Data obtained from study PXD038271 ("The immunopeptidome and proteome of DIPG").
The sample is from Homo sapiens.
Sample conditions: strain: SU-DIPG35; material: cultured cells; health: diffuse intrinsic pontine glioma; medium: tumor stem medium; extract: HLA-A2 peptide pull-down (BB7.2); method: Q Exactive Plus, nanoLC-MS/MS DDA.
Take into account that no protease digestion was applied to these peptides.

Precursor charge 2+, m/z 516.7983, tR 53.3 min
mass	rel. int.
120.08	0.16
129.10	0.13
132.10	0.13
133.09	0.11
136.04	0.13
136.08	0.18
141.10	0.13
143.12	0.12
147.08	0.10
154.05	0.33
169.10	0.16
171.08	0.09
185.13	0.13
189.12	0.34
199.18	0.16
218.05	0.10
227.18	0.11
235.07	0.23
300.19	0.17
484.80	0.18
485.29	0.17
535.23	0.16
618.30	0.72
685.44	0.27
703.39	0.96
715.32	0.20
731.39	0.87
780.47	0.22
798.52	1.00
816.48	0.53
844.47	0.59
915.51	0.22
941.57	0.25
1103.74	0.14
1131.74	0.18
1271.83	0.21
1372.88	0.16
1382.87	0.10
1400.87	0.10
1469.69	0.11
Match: SM(+15.99)LNRILAV
Posterior probability: 99%
Alternatives: none
Backbone bonds with an ion: 6 of 8
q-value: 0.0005
Source protein: Zinc finger MYM-type protein 3 (ZMYM3, Q14202)
Protein positions: 1346-1354
Species: Homo sapiens
Precursor neutral mass: 1031.582 Da
Order not fixed by the main ion series: S1-M2, N4-R5
Fragment matches:
189.12  y2 +AV
685.44  y6
798.52  y7 +L
235.07  b2 +SM(+15.99)
618.30  b5 +LNR
731.39  b6 +I
844.47  b7 +L
915.51  b8 +A
171.08  b2-CH4SO
780.47  b7-CH4SO
703.39  a6
816.48  a7
484.80  p-CH4SO++
185.13  internal LA
199.18  internal IL-CO
227.18  internal IL